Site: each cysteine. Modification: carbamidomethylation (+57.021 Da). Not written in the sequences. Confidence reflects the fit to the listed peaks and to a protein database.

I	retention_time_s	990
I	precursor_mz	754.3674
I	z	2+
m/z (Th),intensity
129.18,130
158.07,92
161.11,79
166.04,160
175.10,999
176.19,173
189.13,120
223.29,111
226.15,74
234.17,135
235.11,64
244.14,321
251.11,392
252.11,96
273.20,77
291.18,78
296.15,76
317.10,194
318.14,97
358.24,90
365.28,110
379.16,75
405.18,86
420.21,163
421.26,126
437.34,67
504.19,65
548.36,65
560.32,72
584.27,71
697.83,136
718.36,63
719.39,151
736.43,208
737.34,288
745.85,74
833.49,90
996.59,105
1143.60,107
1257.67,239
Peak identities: y3 = 291.18, y4 = 405.18, y5 = 504.19, y8 = 833.49, y9 = 996.59, y10 = 1143.60, y11 = 1257.67, y12 2+ = 697.83, b2 = 251.11, b3 = 365.28, y1-H2O = 129.18, y3-H2O = 273.20, b2-NH3 = 234.17, a2 = 223.29
Possible peptides:
- IHNFYSNQVNSGK [almost certain]
Molecular formula: C66H98N20O21
Precursor error: -0.9 ppm
Matched intensity: 31%
Backbone bonds with an ion: 8 of 12
Protein: Flagellar P-ring protein (flgI, P57426)
Observed mass: 1506.720 Da
Residues whose order the peaks leave open: S6-Q8, S11-K13

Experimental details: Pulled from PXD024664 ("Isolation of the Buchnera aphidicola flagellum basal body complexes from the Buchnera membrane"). The sample is from Buchnera aphidicola str. APS (Acyrthosiphon pisum). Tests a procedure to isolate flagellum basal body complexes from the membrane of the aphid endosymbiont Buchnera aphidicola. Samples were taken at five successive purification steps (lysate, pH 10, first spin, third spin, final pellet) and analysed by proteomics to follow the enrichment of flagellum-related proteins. Sample details: strain: APS (symbiont of Acyrthosiphon pisum); material: Buchnera cells isolated from pea aphids; host: Acyrthosiphon pisum line LSR1, 4th instar. The digesting enzyme was trypsin. Run on Orbitrap Fusion. Low-resolution MS/MS; allow 0.5 m/z on fragment masses.